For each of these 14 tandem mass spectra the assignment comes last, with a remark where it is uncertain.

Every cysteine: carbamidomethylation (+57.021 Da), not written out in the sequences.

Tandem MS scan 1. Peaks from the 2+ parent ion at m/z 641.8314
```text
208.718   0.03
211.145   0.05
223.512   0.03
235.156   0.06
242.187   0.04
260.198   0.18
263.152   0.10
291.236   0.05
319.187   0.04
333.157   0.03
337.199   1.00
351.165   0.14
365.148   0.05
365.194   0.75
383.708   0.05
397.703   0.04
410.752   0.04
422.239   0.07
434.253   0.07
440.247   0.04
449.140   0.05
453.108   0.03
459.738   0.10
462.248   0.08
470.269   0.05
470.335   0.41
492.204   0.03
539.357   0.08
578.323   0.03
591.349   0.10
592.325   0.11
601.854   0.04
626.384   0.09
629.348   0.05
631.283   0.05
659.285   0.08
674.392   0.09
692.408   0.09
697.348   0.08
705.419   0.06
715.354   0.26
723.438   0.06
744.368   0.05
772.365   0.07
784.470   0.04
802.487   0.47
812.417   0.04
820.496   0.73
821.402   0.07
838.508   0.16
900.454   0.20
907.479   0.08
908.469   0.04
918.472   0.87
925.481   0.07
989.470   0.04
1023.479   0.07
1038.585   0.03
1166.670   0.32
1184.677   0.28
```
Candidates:
- GLGHPPSS[Phospho]PLLK (confidence 0.85)
- GLGHPPS[Phospho]SPLLK (confidence 0.10)
Same sequence; the site is what is uncertain.
Molecular formula: C55H92N15O18P | Monoisotopic mass: 1281.6482 Da | Share of listed intensity explained: 61%
Peak labels (best match): {"337.20": "a4+", "918.47": "y8+", "365.19": "b4+", "820.50": "y8-H3PO4+", "470.34": "y4+", "715.35": "b8-H3PO4+", "900.45": "y8-H2O+", "260.20": "y2+", "459.74": "y8++", "626.38": "y6-H3PO4+", "539.36": "y5-H3PO4+", "462.25": "b5+", "659.29": "internal PPSS[Phospho]PL", "1023.48": "b10+", "434.25": "a5+", "723.44": "y7-H3PO4+", "211.15": "internal PL", "242.19": "y2-H2O+", "410.75": "y8-H3PO4++", "1038.59": "b11-H3PO4+"}

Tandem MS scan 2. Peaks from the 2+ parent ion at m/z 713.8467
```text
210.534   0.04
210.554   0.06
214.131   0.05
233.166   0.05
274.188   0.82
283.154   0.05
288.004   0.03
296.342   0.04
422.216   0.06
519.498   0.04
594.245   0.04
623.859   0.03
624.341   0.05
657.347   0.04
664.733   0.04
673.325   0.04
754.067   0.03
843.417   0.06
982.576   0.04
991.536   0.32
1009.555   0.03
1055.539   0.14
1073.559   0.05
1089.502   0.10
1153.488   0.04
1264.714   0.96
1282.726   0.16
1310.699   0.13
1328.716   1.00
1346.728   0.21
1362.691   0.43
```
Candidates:
- RGS[Phospho]NVALM[Oxidation]LDVR (confidence 0.90)
Molecular formula: C55H100N19O21PS | Monoisotopic mass: 1425.6799 Da | Share of listed intensity explained: 24%
Peak labels: {"274.19": "y2+", "1055.54": "b10-H3PO4+", "1089.50": "b10-CH4SO+", "214.13": "b2+", "283.15": "b3-H3PO4+", "1153.49": "b10+", "594.25": "b5+"}

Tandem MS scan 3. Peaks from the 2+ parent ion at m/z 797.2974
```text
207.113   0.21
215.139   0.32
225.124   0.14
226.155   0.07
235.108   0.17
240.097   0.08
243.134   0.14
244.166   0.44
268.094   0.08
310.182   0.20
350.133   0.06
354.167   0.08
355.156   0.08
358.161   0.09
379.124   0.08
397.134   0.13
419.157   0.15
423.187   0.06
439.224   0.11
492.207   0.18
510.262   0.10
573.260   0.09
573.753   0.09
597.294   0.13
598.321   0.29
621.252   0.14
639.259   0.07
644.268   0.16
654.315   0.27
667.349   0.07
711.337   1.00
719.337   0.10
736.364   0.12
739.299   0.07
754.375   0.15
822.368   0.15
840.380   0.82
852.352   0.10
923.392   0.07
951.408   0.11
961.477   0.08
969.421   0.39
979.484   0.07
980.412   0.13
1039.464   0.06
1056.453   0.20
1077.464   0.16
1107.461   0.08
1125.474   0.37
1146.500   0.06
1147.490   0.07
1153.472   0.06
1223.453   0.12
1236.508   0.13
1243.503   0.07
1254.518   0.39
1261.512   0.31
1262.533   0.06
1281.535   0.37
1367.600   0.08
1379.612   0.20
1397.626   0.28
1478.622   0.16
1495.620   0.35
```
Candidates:
- YADS[Phospho]PGASS[Phospho]PEQPK (confidence 0.95)
- YADS[Phospho]PGAS[Phospho]SPEQPK (confidence 0.05)
Same sequence; the site is what is uncertain.
Molecular formula: C61H94N16O30P2 | Monoisotopic mass: 1592.5797 Da | Share of listed intensity explained: 23%
Peak labels (best match): {"244.17": "y2+", "1261.51": "y12-H3PO4+", "598.32": "y5+", "207.11": "a2+", "235.11": "b2+", "644.27": "b7-H3PO4+", "1077.46": "y10+", "419.16": "b4-H3PO4+", "754.38": "y7-H3PO4+", "980.41": "y9+", "852.35": "y7+", "226.16": "y2-H2O+", "923.39": "y8+", "667.35": "y6-H3PO4+", "979.48": "y10-H3PO4+", "350.13": "b3+"}

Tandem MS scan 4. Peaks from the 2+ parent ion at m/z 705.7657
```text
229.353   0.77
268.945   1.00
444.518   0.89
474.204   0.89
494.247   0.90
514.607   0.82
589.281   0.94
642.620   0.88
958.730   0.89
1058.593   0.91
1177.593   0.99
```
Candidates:
- T[Phospho]LNMT[Phospho]TSPEEK (confidence 0.40)
- T[Phospho]LNMTT[Phospho]SPEEK (confidence 0.10)
- T[Phospho]LNMTTS[Phospho]PEEK (confidence 0.05)
- something else (confidence 0.45)
Same sequence; the site is what is uncertain.
Peak labels (best match): {"589.28": "y5+"}

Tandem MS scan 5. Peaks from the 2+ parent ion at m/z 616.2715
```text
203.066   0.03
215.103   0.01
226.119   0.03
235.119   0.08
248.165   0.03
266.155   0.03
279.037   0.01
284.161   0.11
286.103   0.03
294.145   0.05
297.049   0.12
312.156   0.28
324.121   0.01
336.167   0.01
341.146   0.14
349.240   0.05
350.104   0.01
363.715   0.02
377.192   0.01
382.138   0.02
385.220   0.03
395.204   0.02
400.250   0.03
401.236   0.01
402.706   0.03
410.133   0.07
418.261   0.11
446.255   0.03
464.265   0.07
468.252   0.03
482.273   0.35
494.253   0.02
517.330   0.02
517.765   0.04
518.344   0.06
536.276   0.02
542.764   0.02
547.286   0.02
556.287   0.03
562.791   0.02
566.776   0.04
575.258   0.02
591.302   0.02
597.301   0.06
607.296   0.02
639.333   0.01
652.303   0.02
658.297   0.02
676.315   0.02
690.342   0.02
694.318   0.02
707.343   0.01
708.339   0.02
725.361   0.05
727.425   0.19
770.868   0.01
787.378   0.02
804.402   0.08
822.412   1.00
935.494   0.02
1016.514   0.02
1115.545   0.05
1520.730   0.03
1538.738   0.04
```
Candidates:
- S[Phospho]ELPQDPHTK (confidence 0.99)
Molecular formula: C49H79N14O21P | Monoisotopic mass: 1230.5282 Da | Share of listed intensity explained: 65%
Peak labels: {"822.41": "y7+", "482.27": "y4+", "312.16": "b3-H3PO4+", "341.15": "internal PQD", "297.05": "b2+", "235.12": "internal PH", "804.40": "y7-H2O+", "410.13": "b3+", "464.27": "y4-H2O+", "597.30": "y5+", "725.36": "y6+", "468.25": "y8++", "402.71": "y7-H2O++", "226.12": "internal PQ", "385.22": "y3+", "575.26": "internal PQDPH", "935.49": "y8+", "382.14": "a3+", "708.34": "y6-NH3+", "336.17": "internal PHT", "279.04": "b2-H2O+", "707.34": "y6-H2O+"}

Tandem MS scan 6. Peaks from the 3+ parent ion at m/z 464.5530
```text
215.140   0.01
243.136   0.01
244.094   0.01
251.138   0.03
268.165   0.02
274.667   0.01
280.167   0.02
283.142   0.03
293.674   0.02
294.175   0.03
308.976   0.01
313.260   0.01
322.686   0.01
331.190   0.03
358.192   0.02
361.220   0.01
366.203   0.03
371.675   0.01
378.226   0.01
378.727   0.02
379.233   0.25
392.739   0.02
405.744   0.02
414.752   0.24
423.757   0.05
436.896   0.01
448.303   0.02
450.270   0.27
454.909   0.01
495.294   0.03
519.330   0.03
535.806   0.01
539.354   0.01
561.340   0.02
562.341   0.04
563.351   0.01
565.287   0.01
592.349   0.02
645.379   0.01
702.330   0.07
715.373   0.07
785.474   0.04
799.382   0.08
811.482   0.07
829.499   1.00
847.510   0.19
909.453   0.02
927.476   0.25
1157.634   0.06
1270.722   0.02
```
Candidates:
- SKS[Phospho]PLPPEEEAK (confidence 0.50)
- S[Phospho]KSPLPPEEEAK (confidence 0.10)
- something else (confidence 0.40)
Same sequence; the site is what is uncertain.
Peak labels (best match): {"799.38": "y7+", "702.33": "y6+", "495.29": "b5-H3PO4+", "592.35": "b6-H3PO4+"}

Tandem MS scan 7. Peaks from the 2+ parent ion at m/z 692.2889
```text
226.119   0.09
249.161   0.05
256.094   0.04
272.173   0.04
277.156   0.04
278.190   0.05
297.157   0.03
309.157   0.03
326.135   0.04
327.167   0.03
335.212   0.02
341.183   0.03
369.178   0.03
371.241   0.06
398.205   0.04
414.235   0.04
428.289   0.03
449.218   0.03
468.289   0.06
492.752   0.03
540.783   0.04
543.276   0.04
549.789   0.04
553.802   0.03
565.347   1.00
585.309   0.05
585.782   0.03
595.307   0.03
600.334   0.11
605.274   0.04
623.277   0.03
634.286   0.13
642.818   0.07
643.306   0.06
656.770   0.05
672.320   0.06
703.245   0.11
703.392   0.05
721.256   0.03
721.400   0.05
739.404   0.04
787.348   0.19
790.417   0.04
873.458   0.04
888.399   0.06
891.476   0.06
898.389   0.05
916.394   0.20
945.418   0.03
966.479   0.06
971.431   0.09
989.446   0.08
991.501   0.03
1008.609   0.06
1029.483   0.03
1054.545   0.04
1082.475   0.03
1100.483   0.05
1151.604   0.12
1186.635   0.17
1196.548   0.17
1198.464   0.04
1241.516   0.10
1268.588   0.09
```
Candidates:
- APQTS[Phospho]SS[Phospho]PPPVR (confidence 0.75)
- APQTS[Phospho]S[Phospho]SPPPVR (confidence 0.20)
Same sequence; the site is what is uncertain.
Peak labels (best match): {"565.35": "y5+", "989.45": "y9-H3PO4+", "888.40": "y8-H3PO4+", "468.29": "y4+", "643.31": "precursor-H3PO4++", "371.24": "y3+", "721.40": "y7-H3PO4+", "656.77": "y11++", "1198.46": "y10-NH3+", "398.21": "b4+", "297.16": "b3+", "721.26": "b7-H3PO4+", "309.16": "internal PQT-H2O", "327.17": "internal PQT"}

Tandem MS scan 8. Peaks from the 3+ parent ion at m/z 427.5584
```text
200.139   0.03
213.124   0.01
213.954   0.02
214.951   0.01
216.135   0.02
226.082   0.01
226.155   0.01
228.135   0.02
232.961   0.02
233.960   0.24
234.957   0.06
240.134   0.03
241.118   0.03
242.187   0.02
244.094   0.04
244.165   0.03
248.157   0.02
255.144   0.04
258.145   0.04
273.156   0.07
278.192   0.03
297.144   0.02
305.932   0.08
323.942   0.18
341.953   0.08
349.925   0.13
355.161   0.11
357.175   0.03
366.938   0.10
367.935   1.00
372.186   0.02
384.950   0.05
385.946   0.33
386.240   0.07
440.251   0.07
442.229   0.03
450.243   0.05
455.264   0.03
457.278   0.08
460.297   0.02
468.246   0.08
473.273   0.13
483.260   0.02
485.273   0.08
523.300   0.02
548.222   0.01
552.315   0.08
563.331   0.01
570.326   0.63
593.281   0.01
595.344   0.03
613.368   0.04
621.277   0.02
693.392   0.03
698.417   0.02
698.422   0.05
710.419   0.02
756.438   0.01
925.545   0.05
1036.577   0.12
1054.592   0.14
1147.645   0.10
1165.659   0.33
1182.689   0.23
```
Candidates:
- KENIKPSLGS[Phospho]K (confidence 0.95)
- KENIKPS[Phospho]LGSK (confidence 0.05)
Same sequence; the site is what is uncertain.
Molecular formula: C52H94N15O20P | Monoisotopic mass: 1279.6537 Da | Share of listed intensity explained: 33%
Peak labels (best match): {"570.33": "y6-H3PO4+", "1054.59": "y10-H3PO4+", "473.27": "y5-H3PO4+", "1036.58": "b10-H3PO4+", "355.16": "b3-NH3+", "468.25": "b4-NH3+", "457.28": "a4+", "485.27": "b4+", "273.16": "y3-H3PO4+", "386.24": "y4-H3PO4+", "925.55": "y9-H3PO4+", "613.37": "b5+", "258.15": "b2+", "240.13": "b2-H2O+", "693.39": "b6-NH3+", "357.18": "internal ENI", "241.12": "b2-NH3+", "216.14": "y2-H3PO4+", "372.19": "b3+", "710.42": "b6+", "698.42": "y7-H3PO4+"}

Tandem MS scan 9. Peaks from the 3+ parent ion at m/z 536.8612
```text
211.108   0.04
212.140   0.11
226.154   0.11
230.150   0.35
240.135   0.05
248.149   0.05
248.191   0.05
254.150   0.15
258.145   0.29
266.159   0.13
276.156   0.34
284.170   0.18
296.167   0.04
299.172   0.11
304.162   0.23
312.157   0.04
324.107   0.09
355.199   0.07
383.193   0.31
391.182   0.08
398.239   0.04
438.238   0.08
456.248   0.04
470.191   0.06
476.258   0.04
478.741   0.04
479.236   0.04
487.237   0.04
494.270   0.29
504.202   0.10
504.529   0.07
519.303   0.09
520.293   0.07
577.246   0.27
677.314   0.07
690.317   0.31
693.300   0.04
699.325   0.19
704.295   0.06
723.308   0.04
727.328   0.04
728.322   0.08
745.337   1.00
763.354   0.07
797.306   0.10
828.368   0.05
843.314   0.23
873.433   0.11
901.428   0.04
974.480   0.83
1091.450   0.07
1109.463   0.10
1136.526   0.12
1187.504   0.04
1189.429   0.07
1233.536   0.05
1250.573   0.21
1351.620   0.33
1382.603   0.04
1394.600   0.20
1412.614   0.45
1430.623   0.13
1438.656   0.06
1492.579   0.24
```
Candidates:
- RS[Phospho]PSS[Phospho]EDDRDER (confidence 0.50)
- RS[Phospho]PS[Phospho]SEDDRDER (confidence 0.35)
Same sequence; the site is what is uncertain.
Peak labels (best match): {"690.32": "y5+", "304.16": "y2+", "504.20": "precursor-H3PO4+++", "324.11": "b2+", "1187.50": "y10-H3PO4+"}

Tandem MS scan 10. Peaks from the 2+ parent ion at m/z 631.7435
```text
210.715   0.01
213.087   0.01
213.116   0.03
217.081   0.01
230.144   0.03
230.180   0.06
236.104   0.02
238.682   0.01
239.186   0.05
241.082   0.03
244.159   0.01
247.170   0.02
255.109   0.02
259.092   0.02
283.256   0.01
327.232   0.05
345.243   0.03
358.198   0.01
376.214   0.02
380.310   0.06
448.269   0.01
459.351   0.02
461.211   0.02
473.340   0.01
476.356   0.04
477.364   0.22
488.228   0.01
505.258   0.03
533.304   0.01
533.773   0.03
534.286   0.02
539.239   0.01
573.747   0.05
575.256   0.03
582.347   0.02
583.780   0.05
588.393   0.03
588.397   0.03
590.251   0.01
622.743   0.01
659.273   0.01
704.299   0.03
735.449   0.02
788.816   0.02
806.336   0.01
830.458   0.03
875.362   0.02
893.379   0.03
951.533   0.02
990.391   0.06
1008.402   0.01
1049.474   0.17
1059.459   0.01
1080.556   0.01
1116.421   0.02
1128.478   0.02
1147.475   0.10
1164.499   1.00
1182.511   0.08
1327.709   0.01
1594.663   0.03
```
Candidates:
- DRSFS[Phospho]ENGDR (confidence 0.65)
- DRS[Phospho]FSENGDR (confidence 0.35)
Same sequence; the site is what is uncertain.
Peak labels (best match): {"1049.47": "y9-H3PO4+", "1147.48": "y9+", "990.39": "b9-H3PO4+", "893.38": "y8-H3PO4+", "704.30": "b6-H3PO4+", "575.26": "b5-H3PO4+", "875.36": "b8-H3PO4+", "255.11": "b2-NH3+", "461.21": "y4+", "590.25": "y5+", "622.74": "precursor-H2O++", "806.34": "y7-H3PO4+", "488.23": "b4-H2O+", "659.27": "y6-H3PO4+"}

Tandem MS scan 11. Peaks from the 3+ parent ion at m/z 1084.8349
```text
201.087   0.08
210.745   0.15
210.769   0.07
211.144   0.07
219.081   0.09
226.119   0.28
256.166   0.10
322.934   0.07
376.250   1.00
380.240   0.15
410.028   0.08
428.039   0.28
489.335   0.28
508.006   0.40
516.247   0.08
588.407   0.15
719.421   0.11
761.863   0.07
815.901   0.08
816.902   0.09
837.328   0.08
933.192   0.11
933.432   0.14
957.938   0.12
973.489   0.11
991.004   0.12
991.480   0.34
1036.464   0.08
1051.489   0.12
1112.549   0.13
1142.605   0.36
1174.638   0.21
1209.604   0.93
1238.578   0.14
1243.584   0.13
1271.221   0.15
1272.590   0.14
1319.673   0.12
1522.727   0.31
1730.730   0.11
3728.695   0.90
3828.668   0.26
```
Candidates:
- S[Phospho]CTWPLPRPEIANQPSEPPEVEPDLGEK (confidence 0.55)
- something else (confidence 0.45)
Peak labels: {"1209.60": "y11+", "1522.73": "y14+", "1112.55": "y10+", "957.94": "b16++", "1319.67": "y24++", "816.90": "b14-H3PO4++", "761.86": "y14++"}

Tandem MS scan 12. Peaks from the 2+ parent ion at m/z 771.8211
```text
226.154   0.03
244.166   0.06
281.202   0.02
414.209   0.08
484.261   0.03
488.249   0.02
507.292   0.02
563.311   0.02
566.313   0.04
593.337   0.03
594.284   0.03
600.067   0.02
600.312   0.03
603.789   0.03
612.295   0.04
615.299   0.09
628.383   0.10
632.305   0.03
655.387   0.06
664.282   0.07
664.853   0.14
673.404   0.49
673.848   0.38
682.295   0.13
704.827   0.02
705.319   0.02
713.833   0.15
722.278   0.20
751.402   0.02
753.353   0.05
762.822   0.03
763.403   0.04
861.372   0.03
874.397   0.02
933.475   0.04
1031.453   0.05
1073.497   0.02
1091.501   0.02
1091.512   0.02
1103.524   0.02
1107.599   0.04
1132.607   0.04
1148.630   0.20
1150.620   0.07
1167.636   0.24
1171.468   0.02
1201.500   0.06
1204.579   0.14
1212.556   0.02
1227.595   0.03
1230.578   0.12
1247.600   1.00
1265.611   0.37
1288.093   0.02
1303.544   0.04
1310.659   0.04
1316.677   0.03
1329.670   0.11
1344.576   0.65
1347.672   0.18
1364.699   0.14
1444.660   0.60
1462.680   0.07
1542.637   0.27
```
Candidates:
- RTSS[Phospho]PHKEES[Phospho]PK (confidence 0.65)
- RT[Phospho]SSPHKEES[Phospho]PK (confidence 0.15)
- RTS[Phospho]SPHKEES[Phospho]PK (confidence 0.10)
Same sequence; the site is what is uncertain.
Peak labels (best match): {"1542.64": "precursor+", "414.21": "b4-H3PO4+", "1201.50": "b10-H3PO4+", "244.17": "y2+", "1031.45": "y8+", "933.48": "y8-H3PO4+", "762.82": "precursor-H2O++", "226.15": "y2-H2O+", "874.40": "b7+"}

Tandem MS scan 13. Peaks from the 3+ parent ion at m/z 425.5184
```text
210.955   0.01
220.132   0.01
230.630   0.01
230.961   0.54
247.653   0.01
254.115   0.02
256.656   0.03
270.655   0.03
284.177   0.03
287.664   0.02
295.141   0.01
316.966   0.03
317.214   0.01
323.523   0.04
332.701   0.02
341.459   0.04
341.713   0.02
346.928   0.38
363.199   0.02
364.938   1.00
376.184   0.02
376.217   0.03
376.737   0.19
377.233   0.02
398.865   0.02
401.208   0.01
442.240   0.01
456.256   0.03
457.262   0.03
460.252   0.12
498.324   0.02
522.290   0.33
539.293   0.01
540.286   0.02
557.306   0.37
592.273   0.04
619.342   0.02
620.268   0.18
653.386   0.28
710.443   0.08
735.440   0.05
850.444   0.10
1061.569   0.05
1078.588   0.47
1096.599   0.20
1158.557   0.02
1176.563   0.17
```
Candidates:
- GRS[Phospho]RT[Phospho]PPTSR (confidence 0.90)
Molecular formula: C44H81N19O21P2 | Monoisotopic mass: 1273.5330 Da | Share of listed intensity explained: 15%
Peak labels: {"557.31": "y5+", "620.27": "b5-H3PO4+", "460.25": "y4+", "540.29": "y5-NH3+", "363.20": "y3+", "220.13": "b4-H3PO4++", "230.63": "y4++", "442.24": "y4-H2O+", "539.29": "y5-H2O+"}

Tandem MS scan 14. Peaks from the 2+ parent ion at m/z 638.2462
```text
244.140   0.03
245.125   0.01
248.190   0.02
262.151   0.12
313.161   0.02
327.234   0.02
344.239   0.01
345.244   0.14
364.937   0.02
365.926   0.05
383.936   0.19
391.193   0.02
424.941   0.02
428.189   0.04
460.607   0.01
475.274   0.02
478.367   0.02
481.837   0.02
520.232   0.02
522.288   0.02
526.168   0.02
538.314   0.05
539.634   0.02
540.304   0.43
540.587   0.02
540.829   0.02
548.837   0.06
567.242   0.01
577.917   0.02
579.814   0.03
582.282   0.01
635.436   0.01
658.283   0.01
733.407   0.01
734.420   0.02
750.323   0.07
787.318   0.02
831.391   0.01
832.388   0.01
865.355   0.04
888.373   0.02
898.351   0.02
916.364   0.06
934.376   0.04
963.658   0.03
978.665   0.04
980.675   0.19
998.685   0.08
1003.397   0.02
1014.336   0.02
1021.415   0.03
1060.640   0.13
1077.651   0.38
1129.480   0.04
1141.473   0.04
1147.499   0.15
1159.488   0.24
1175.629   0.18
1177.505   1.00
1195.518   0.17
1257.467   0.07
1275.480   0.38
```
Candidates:
- RSS[Phospho]DTEEESR (confidence 0.85)
- something else (confidence 0.15)
Molecular formula: C44H75N16O26P | Monoisotopic mass: 1274.4776 Da | Share of listed intensity explained: 19%
Peak labels: {"1275.48": "precursor+", "262.15": "y2+", "750.32": "y6+", "916.36": "b8-H3PO4+", "865.36": "y7+", "428.19": "b4-H3PO4+", "934.38": "y8-H3PO4+", "244.14": "b2+", "1021.42": "y9-H3PO4+", "313.16": "b3-H3PO4+", "1014.34": "b8+", "520.23": "y4+", "1003.40": "b9-H3PO4+", "391.19": "y3+", "787.32": "b7-H3PO4+", "526.17": "b4+", "658.28": "b6-H3PO4+", "245.13": "y2-NH3+"}

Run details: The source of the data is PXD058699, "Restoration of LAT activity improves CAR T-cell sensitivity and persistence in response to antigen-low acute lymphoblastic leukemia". Sampled organism(s): Homo sapiens. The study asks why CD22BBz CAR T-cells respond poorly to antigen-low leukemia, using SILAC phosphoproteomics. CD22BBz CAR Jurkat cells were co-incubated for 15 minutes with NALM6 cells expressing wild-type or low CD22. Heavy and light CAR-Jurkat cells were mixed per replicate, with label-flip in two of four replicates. The peptides result from digestion with trypsin. Instrument = Q Exactive HF-X. The software merged each recognised isotope cluster into one peak at charge 1.